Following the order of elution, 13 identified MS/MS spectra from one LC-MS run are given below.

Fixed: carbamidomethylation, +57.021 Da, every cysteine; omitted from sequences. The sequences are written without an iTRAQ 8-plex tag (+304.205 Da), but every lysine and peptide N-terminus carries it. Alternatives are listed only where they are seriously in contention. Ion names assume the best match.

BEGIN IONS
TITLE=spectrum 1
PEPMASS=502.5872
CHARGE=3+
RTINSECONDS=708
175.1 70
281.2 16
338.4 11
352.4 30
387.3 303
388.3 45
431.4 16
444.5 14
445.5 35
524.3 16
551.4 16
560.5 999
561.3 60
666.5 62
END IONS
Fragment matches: y1 = 175.1, y3 = 387.3, b3++ = 352.4, b5++ = 445.5, b7++ = 560.5, b9++ = 666.5, y3 isotope = 388.3
Match: RLEGEDDPDR (90%)
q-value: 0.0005 | Source protein: Chromogranin-A (Chga, P10354) | Neutral mass: 1504.740 Da

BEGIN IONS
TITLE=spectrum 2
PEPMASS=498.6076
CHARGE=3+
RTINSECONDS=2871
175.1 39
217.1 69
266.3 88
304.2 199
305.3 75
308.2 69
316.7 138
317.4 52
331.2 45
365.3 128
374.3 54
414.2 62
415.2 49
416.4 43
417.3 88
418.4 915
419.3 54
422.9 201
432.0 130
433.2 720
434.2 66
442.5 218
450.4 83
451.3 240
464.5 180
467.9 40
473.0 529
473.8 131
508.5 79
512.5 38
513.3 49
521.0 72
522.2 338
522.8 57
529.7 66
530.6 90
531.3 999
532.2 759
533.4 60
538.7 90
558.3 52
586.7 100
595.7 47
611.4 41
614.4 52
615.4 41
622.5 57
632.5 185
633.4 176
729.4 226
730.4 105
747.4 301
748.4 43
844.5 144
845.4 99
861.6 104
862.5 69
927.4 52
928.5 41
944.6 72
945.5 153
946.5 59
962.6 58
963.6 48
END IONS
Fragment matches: y1 = 175.1, y2 = 304.2, y3 = 433.2, y5++ = 317.4, y6 = 747.4, y7++ = 432.0, y9++ = 538.7, b1 = 418.4, b3 = 632.5, b5 = 861.6, b6 = 962.6, b3-H2O = 614.4, b6-H2O = 944.6, b6-H2O++ = 473.0, b7++ or b2 = 531.3, y6-H2O or b4-H2O = 729.4, b5-NH3 or y7-H2O = 844.5, b6-NH3 or y8-H2O = 945.5, b1 isotope = 419.3, y3 isotope = 434.2, y6 isotope = 748.4
Match: LITDNTVEER (99%)
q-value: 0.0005 | Source protein: SWI/SNF related, matrix associated, actin dependent regulator of chromatin, subfamily a, member 1 (Smarca1, A0A8I5YCJ3) | Neutral mass: 1492.801 Da

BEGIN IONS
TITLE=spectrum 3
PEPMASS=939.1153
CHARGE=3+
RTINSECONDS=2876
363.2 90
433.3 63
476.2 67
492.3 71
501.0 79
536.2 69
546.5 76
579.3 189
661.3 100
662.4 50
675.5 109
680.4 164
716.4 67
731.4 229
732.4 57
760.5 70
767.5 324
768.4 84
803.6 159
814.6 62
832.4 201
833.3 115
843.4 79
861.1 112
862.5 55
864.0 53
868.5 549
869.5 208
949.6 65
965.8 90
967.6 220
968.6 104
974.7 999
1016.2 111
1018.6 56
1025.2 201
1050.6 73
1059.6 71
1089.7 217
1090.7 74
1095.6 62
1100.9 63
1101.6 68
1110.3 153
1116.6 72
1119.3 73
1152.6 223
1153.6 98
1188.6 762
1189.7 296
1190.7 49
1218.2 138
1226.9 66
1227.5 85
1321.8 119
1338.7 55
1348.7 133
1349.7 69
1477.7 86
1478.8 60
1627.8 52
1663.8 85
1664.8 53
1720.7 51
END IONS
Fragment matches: y3 = 363.2, y4 = 492.3, y5 = 579.3, y6 = 680.4, y7 = 767.5, y8 = 868.5, y9 = 967.6, y10 = 1095.6, y11 = 1152.6, y13 = 1338.7, y15 = 1627.8, y15++ = 814.6, y16++ = 864.0, b1 = 433.3, b2 = 546.5, b3 = 675.5, b4 = 803.6, b6 = 1018.6, b7 = 1089.7, b8 = 1188.6, b9 = 1348.7, b10 = 1477.7, b12 = 1663.8, b12++ = 832.4, b13++ = 861.1, b15++ = 974.7, b16++ = 1025.2, b18++ = 1119.3, b20++ = 1227.5, b15-H2O++ = 965.8, b16-H2O++ = 1016.2, b17-H2O++ = 1059.6, b18-H2O++ = 1110.3, b20-H2O++ = 1218.2, y7 isotope = 768.4, y8 isotope = 869.5, y9 isotope = 968.6, b7 isotope = 1090.7, y11 isotope = 1153.6, b8 isotope = 1189.7, b9 isotope = 1349.7, b10 isotope = 1478.8, b12 isotope = 1664.8
Match: QLEQQSAVCEGEGQVTSTSESTR (99%)
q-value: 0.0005 | Source protein: STE20-like serine/threonine-protein kinase (Slk, O08815) | Neutral mass: 2814.324 Da

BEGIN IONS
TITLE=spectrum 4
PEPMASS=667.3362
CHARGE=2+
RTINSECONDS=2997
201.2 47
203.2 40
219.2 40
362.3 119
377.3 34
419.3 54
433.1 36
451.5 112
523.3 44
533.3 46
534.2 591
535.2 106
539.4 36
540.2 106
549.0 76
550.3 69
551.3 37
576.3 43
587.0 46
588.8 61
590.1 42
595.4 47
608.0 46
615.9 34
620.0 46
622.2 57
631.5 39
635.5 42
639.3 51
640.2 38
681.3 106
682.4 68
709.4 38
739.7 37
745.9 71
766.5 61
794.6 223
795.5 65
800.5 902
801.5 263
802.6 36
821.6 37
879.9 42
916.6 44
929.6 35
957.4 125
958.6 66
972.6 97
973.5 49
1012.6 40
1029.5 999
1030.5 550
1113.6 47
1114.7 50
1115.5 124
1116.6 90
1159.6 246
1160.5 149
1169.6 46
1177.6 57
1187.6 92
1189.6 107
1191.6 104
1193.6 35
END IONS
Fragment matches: y3 = 377.3, y4 = 540.2, y6 = 800.5, y8 = 972.6, b1 = 362.3, b2 = 419.3, b3 = 534.2, b4 = 681.3, b5 = 794.6, b6 = 957.4, b8 = 1159.6, y4-NH3 = 523.3, b3 isotope = 535.2, b5 isotope = 795.5, y6 isotope = 801.5, b6 isotope = 958.6, y8 isotope = 973.5, b8 isotope = 1160.5
Match: GGDFLYSDR (99%)
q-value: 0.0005 | Source protein: Copper homeostasis protein cutC homolog (Cutc, A6JHD8) | Neutral mass: 1332.658 Da

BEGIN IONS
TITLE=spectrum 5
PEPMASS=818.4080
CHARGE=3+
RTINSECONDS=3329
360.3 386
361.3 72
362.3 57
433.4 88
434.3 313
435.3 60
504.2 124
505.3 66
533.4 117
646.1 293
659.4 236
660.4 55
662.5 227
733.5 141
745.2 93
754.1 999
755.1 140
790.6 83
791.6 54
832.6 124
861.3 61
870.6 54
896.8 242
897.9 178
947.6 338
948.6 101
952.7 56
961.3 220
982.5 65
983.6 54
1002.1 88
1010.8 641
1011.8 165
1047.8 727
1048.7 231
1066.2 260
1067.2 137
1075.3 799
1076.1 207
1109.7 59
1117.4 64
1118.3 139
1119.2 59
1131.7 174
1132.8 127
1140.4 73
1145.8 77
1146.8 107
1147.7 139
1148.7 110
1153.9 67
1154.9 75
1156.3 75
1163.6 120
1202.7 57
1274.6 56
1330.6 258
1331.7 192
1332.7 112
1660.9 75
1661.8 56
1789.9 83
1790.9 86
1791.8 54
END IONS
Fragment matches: y3 = 360.3, y6 = 659.4, y11++ = 646.1, y13++ = 754.1, y15++ = 861.3, y16++ = 896.8, y17++ = 961.3, y18++ = 1010.8, b1 = 434.3, b2 = 533.4, b3 = 662.5, b4 = 733.5, b5 = 832.6, b6 = 947.6, b8 = 1163.6, b16++ = 1047.8, b18++ = 1140.4, y9-NH3 = 982.5, y3 isotope = 361.3, b1 isotope = 435.3, y6 isotope = 660.4, b6 isotope = 948.6
Match: EVEAVDSEYQLARPSDANR (99%)
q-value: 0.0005 | Source protein: Nardilysin (Nrdc, P47245) | Neutral mass: 2452.202 Da

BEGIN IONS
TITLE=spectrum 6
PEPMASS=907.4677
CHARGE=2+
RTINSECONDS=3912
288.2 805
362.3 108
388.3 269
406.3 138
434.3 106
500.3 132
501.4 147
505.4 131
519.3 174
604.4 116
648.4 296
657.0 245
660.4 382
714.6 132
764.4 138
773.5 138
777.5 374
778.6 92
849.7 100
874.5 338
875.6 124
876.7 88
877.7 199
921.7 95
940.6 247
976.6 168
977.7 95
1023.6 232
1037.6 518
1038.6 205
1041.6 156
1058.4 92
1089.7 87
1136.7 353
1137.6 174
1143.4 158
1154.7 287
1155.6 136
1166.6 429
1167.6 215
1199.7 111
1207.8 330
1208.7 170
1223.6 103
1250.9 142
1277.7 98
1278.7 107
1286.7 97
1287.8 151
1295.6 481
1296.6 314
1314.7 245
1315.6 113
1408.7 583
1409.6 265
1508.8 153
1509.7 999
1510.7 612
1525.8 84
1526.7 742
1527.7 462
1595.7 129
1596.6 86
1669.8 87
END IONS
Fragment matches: y2 = 288.2, y4 = 500.3, y5 = 660.4, y6 = 773.5, y7 = 874.5, y8 = 1037.6, y9 = 1166.6, y10 = 1295.6, y11 = 1408.7, b1 = 406.3, b3 = 648.4, b4 = 777.5, b5 = 940.6, b6 = 1041.6, b7 = 1154.7, b8 = 1314.7, b10 = 1526.7, b2-H2O = 501.4, b6-H2O = 1023.6, b7-H2O = 1136.7, b10-H2O = 1508.8, a8 = 1286.7, y8++ or b2 = 519.3, b4 isotope = 778.6, y7 isotope = 875.6, y8 isotope = 1038.6, b7-H2O isotope = 1137.6, b7 isotope = 1155.6, y9 isotope = 1167.6, y10 isotope = 1296.6, b8 isotope = 1315.6, y11 isotope = 1409.6, b10 isotope = 1527.7
Match: TIEEYTICPDLR (99%)
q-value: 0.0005 | Source protein: Phosphoglucomutase-like protein 5 (Pgm5, D3ZVR9) | Neutral mass: 1812.921 Da

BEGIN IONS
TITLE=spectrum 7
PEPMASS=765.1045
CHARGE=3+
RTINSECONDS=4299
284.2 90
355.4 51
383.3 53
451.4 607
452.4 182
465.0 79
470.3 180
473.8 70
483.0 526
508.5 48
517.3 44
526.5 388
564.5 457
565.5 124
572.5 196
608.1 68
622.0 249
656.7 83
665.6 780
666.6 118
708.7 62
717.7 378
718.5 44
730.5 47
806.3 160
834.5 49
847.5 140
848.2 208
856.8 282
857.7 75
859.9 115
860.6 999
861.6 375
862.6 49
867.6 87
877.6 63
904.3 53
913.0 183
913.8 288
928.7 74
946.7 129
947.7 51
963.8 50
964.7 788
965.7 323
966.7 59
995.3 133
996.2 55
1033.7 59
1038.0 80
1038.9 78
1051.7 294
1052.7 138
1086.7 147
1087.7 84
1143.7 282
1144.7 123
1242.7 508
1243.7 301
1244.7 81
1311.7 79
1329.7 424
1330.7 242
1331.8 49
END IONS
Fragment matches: y1 = 451.4, y2 = 564.5, y5 = 867.6, y6 = 964.7, y6++ = 483.0, y7 = 1051.7, y7++ = 526.5, y11++ = 717.7, b5 = 860.6, b7 = 1086.7, b8 = 1143.7, b8++ = 572.5, b9 = 1242.7, b9++ = 622.0, b10 = 1329.7, y6-H2O = 946.7, y7-H2O = 1033.7, b10-H2O = 1311.7, b10-H2O++ = 656.7, b14-H2O++ = 856.8, b15-H2O++ = 913.0, y3 or b10++ = 665.6, y1 isotope = 452.4, y2 isotope = 565.5, b5 isotope = 861.6, y6 isotope = 965.7, y7 isotope = 1052.7, b7 isotope = 1087.7, b8 isotope = 1144.7, b9 isotope = 1243.7, b10 isotope = 1330.7
Match: ILDDVPEGVSPTTTLK (99%)
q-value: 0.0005 | Source protein: Protein RRP5 homolog (Pdcd11, D3ZNI3) | Neutral mass: 2292.292 Da

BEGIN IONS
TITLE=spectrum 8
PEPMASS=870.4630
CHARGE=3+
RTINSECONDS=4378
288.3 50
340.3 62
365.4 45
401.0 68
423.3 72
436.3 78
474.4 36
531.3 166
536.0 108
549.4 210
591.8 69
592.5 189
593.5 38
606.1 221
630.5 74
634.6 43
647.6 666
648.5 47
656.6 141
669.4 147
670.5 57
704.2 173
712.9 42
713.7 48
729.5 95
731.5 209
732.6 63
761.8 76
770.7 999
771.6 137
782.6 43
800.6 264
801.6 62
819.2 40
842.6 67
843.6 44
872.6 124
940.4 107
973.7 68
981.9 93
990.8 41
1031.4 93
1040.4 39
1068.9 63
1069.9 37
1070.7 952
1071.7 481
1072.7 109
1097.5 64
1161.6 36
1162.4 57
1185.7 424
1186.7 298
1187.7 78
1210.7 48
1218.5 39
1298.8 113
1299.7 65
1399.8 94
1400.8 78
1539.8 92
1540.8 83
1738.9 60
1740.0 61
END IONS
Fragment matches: y2 = 288.3, y4 = 474.4, y5 = 531.3, y6 = 630.5, y7 = 731.5, y9 = 973.7, y10 = 1070.7, y10++ = 536.0, y11 = 1185.7, y12 = 1298.8, y13 = 1399.8, y16 = 1738.9, b3 = 592.5, b4 = 729.5, b4++ = 365.4, b5 = 800.6, b5++ = 401.0, b6++ = 436.3, b8++ = 549.4, b9 = 1210.7, b9++ = 606.1, b10++ = 656.6, b11++ = 712.9, b12 = 1539.8, b12++ = 770.7, b13++ = 819.2, b15++ = 940.4, b16++ = 990.8, b17++ = 1040.4, b18++ = 1068.9, b20++ = 1161.6, b21++ = 1218.5, y8-H2O = 842.6, b5-H2O = 782.6, b10-H2O++ = 647.6, b11-H2O++ = 704.2, b16-H2O++ = 981.9, b17-H2O++ = 1031.4, y7 isotope = 732.6, b5 isotope = 801.6, y8-H2O isotope = 843.6, y10 isotope = 1071.7, y11 isotope = 1186.7, y12 isotope = 1299.7, y13 isotope = 1400.8, b12 isotope = 1540.8, y16 isotope = 1740.0
Match: TADHAAPEITLDPLETVGGEIR (99%)
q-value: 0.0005 | Neutral mass: 2608.367 Da

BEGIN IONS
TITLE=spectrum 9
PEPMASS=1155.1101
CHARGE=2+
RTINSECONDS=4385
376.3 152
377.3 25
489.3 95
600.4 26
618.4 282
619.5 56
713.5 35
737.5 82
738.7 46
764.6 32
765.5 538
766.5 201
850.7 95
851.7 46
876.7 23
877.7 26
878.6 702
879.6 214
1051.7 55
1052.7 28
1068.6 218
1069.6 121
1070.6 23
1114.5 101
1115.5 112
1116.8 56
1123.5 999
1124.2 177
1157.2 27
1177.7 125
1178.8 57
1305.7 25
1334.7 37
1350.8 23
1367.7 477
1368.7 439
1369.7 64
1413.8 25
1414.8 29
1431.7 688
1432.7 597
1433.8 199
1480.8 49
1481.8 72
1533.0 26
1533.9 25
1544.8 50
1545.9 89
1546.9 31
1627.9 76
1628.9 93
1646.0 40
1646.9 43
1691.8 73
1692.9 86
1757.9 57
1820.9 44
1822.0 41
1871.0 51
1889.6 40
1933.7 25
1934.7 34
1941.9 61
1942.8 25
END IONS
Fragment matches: y7 = 876.7, y11 = 1334.7, y12 = 1431.7, y13 = 1544.8, y14 = 1691.8, y15 = 1820.9, b1 = 376.3, b2 = 489.3, b3 = 618.4, b4 = 765.5, b5 = 878.6, b8 = 1177.7, b9 = 1305.7, b11 = 1533.0, b12 = 1646.0, y12-H2O = 1413.8, y12-NH3 = 1414.8, b3-H2O = 600.4, b12-H2O = 1627.9, b12-NH3 = 1628.9, b14-H2O = 1871.0, a4 = 737.5, a5 = 850.7, b1 isotope = 377.3, b3 isotope = 619.5, b4 isotope = 766.5, b5 isotope = 879.6, b8 isotope = 1178.8, y12 isotope = 1432.7, b11 isotope = 1533.9, b12 isotope = 1646.9, y14 isotope = 1692.9, y15 isotope = 1822.0
Match: ALEFIPSDQQVINEM[+15.9949]VR (99%)
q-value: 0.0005 | Source protein: Pumilio homolog 1 (Pum1, A6ISP6) | Neutral mass: 2308.206 Da

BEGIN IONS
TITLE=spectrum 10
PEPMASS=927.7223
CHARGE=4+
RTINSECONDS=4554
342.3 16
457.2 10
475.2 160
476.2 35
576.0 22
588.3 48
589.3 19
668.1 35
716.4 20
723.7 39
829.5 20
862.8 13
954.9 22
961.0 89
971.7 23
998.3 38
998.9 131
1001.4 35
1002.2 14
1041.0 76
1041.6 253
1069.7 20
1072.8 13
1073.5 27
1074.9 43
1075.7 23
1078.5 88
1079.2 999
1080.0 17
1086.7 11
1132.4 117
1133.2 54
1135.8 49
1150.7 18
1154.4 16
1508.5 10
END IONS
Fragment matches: y4 = 475.2, y5 = 588.3, y6 = 716.4, y7 = 829.5, y10++ = 723.7, b7 = 1150.7, b7++ = 576.0, b14++ = 1001.4, b15++ = 1074.9, b16++ = 1132.4, b20+++ = 998.3, b21+++ = 1041.0, y4 isotope = 476.2, y5 isotope = 589.3
Match: YRELNGLPIM[+15.9949]ESNYFDPSKIQLPEDD (90%)
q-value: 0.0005 | Source protein: NADH dehydrogenase [ubiquinone] 1 beta subcomplex subunit 11, mitochondrial (Ndufb11, A6JZT7) | Neutral mass: 3706.860 Da

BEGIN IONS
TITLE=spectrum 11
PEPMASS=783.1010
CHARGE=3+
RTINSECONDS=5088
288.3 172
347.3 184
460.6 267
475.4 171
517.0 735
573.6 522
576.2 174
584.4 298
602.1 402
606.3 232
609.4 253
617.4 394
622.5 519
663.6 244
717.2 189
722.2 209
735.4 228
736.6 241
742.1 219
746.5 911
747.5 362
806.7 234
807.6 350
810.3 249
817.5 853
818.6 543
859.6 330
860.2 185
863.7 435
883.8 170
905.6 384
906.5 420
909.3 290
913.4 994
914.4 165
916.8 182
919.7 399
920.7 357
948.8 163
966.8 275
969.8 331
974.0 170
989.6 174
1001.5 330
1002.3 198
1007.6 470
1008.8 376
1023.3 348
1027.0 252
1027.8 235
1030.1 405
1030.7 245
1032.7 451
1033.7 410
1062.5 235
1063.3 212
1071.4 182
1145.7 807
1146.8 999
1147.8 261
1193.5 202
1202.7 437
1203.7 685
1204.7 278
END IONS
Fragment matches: y3 = 347.3, y5 = 606.3, y6 = 735.4, y8 = 905.6, y11 = 1202.7, y11++ = 602.1, b5 = 806.7, b6 = 919.7, b7 = 1032.7, b8 = 1145.7, b11++ = 722.2, b16++ = 1001.5, b17++ = 1030.1
Match: ATSELILLPVTGLECVGDR (90%)
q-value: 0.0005 | Source protein: tRNA (34-2'-O)-methyltransferase regulator WDR6 (Wdr6, Q5XFW6) | Neutral mass: 2346.281 Da

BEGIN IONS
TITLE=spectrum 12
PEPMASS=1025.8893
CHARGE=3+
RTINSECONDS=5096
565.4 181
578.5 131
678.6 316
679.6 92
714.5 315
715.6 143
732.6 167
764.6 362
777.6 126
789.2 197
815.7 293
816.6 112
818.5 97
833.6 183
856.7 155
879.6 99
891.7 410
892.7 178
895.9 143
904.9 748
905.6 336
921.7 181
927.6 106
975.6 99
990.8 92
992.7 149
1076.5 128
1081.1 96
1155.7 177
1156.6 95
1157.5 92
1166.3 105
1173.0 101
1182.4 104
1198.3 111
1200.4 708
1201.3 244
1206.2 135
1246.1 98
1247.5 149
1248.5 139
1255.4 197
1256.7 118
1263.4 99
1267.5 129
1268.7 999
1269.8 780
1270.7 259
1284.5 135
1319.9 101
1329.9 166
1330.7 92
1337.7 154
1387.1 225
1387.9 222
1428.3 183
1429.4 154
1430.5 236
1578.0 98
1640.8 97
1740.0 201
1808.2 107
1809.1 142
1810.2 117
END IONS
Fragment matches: y6 = 714.5, y7 = 815.7, y17 = 1808.2, y17++ = 904.9, b5 = 879.6, b6 = 992.7, b8 = 1268.7, b6-NH3 = 975.6, b19-H2O++ = 1173.0, b7 or y21++ = 1155.7, y7 isotope = 816.6, b8 isotope = 1269.8, y17 isotope = 1809.1
Match: EGM[+15.9949]QLIYLPPSPLLAESTTPITDIR (90%)
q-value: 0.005 | Source protein: Nardilysin (Nrdc, P47245) | Neutral mass: 3074.646 Da

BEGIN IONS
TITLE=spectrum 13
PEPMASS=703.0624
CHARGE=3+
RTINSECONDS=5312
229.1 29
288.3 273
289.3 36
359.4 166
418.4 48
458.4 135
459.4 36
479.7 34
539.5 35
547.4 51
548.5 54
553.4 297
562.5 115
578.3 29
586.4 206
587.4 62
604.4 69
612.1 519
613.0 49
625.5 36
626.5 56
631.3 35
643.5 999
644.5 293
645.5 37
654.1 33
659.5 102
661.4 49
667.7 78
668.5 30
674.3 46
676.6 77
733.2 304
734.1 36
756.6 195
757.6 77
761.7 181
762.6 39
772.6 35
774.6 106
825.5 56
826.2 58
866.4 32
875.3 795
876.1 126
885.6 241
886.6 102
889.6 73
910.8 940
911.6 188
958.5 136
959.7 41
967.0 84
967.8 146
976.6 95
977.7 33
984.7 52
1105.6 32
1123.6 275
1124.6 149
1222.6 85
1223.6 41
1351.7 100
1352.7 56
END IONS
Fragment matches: y2 = 288.3, y3 = 359.4, y4 = 458.4, y5 = 586.4, y6 = 643.5, y7 = 756.6, y8 = 885.6, y9 = 984.7, b1 = 418.4, b2 = 547.4, b3 = 661.4, b4 = 774.6, b5 = 889.6, b6 = 976.6, b7 = 1123.6, b7++ = 562.5, b8 = 1222.6, b8++ = 612.1, b9 = 1351.7, b9++ = 676.6, b10++ = 733.2, b11++ = 761.7, b12++ = 825.5, b13++ = 875.3, b14++ = 910.8, b15++ = 967.0, y6-H2O = 625.5, y6-NH3 = 626.5, b7-H2O = 1105.6, y4 isotope = 459.4, y5 isotope = 587.4, y8 isotope = 886.6, b6 isotope = 977.7, b7 isotope = 1124.6, b8 isotope = 1223.6, b9 isotope = 1352.7
Match: LENIDSFVELGQVALR (99%)
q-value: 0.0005 | Source protein: Nicastrin (Ncstn, Q8CGU6) | Neutral mass: 2106.165 Da

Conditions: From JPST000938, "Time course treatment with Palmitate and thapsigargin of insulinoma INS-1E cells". Sample organism: Rattus rattus. Sample conditions: material: INS-1E insulinoma cells; strain: INS-1E. The sample was digested using trypsin. These are CID spectra acquired on LTQ Orbitrap Velos. Low-resolution MS/MS; allow 0.5 m/z on fragment masses.